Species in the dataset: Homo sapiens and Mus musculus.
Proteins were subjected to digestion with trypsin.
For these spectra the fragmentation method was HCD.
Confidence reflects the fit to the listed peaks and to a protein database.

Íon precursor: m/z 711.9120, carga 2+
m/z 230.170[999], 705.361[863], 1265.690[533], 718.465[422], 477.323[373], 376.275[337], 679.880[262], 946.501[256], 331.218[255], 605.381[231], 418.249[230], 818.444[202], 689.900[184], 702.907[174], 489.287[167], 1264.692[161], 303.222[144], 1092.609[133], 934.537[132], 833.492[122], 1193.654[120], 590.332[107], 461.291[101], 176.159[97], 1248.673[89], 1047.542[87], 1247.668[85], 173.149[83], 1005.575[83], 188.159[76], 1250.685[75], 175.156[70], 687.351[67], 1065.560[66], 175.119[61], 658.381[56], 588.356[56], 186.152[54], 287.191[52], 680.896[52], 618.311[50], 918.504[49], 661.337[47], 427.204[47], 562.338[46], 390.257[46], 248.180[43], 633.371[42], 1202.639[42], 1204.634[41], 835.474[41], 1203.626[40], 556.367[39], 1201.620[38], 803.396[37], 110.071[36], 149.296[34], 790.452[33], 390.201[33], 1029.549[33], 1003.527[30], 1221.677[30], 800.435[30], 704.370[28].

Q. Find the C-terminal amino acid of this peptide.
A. Lysine, K.

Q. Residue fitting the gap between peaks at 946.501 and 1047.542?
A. A residue mass of 101.048, that of threonine (T), matches the observed gap of 101.041.

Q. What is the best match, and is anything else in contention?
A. [+229.1629]-TSATDLQTK[+229.1629]
Probability correct: 0.99

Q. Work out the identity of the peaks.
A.
- 230.170: cleaved tag
- 303.222: a1
- 331.218: b1
- 376.275: y1
- 390.257: a2
- 418.249: b2
- 461.291: a3
- 477.323: y2
- 489.287: b3
- 562.338: a4
- 588.356: y3-NH3
- 590.332: b4
- 605.381: y3
- 687.351: b5-H2O
- 702.907: parent-H2O++
- 705.361: b5
- 718.465: y4
- 790.452: a6
- 800.435: b6-H2O
- 818.444: b6
- 833.492: y5
- 918.504: a7
- 934.537: y6
- 946.501: b7
- 1005.575: y7
- 1029.549: b8-H2O
- 1047.542: b8
- 1092.609: y8